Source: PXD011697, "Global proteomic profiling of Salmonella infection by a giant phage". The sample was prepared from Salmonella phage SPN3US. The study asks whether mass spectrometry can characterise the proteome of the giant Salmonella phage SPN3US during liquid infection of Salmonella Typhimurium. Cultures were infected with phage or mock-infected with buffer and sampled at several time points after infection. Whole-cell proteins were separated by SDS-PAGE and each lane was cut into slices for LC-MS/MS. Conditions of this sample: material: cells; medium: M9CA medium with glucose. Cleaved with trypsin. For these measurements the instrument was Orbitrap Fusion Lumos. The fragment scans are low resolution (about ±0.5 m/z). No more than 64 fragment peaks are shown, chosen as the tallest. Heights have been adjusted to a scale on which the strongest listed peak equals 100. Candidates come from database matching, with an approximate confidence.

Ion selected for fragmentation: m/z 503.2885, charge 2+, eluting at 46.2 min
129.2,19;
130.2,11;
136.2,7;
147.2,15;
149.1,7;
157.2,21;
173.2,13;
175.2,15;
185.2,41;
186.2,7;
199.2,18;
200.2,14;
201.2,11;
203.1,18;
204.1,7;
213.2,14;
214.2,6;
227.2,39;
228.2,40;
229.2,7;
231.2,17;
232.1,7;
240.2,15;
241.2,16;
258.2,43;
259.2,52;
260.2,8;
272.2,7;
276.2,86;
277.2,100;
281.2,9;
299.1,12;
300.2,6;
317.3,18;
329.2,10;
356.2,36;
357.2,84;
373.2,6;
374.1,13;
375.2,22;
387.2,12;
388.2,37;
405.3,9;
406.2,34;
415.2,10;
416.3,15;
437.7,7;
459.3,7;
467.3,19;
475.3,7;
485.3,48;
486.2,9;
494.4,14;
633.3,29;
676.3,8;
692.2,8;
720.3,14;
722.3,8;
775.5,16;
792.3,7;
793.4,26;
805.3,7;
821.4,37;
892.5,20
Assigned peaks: 175.2 -> y1 +R | 317.3 -> y5(2+) | 720.3 -> y6 +S | 821.4 -> y7 +T | 892.5 -> y8 +A | 185.2 -> b2 +IA | 437.7 -> y8-18(2+) | 157.2 -> a2 | 258.2 -> a3 | 633.3 -> y5 or b6 | 494.4 -> p-18(2+) | 136.2 -> imm. Y
Assignment: IATSPYVVR - 98%
Mods: none | Molecular formula: C46H76N12O13 | Calculated monoisotopic mass: 1004.5655 Da | Share of listed intensity explained: 20% | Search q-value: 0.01 | Protein's organism: Salmonella phage | Precursor neutral mass: 1004.562 Da | Residues the ladder does not order: P5-V8